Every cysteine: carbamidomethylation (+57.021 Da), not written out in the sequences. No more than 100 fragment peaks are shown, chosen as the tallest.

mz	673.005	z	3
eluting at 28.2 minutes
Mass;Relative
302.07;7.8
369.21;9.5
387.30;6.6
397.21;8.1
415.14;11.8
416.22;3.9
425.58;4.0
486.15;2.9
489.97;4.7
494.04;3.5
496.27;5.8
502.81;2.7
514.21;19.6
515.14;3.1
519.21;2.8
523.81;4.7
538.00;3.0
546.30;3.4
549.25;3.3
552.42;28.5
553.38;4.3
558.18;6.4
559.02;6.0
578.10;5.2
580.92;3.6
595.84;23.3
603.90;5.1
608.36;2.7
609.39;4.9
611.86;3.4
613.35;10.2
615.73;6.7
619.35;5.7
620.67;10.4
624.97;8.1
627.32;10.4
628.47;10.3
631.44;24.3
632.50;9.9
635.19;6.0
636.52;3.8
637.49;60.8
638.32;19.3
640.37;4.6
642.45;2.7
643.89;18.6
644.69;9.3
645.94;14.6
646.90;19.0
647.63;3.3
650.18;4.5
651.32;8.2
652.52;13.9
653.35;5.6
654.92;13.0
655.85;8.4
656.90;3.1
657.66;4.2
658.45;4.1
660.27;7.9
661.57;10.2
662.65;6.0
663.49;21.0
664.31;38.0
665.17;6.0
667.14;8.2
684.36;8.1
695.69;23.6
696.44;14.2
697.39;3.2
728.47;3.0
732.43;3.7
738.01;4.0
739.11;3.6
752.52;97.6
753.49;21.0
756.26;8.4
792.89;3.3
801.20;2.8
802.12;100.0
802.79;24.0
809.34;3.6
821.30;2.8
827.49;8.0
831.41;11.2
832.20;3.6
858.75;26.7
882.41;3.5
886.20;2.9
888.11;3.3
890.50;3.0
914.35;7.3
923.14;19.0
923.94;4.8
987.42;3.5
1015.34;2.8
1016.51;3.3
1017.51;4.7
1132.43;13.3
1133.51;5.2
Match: GDEIVIEASGDDEKLAVEK (confidence 0.99)
Mods: none
Theoretical neutral mass: 2015.9899 Da
Explained intensity: 41%
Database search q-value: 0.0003
Observed mass: 2015.993 Da
Order not shown by the fragments: G1-D2, D11-K19
Annotation: y9²⁺ 523.81; y10²⁺ +G 552.42; y11²⁺ +S 595.84; y12²⁺ +A 631.44; y13²⁺ +E 695.69; y14²⁺ +I 752.52; y15²⁺ +V 802.12; y16²⁺ +I 858.75; y17²⁺ +E 923.14; b3 +GDE 302.07; b4 +I 415.14; b5 +V 514.21; b6 +I 627.32; b7 +E 756.26; b8 +A 827.49; b4-H2O 397.21; p-H2O³⁺ 667.14; b4 isotope 416.22; b5 isotope 515.14

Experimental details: The sample derives from Eubacterium limosum. Experimental condition: strain: ATCC 8486; genome: CP019962.1; material: cells; treatment: gamma-butyrobetaine as growth substrate; dose: 50 mM; medium: defined anaerobic low salt medium. Proteolysis: trypsin. Spectra from Orbitrap Fusion. Expect fragment mass errors of up to 0.5 m/z.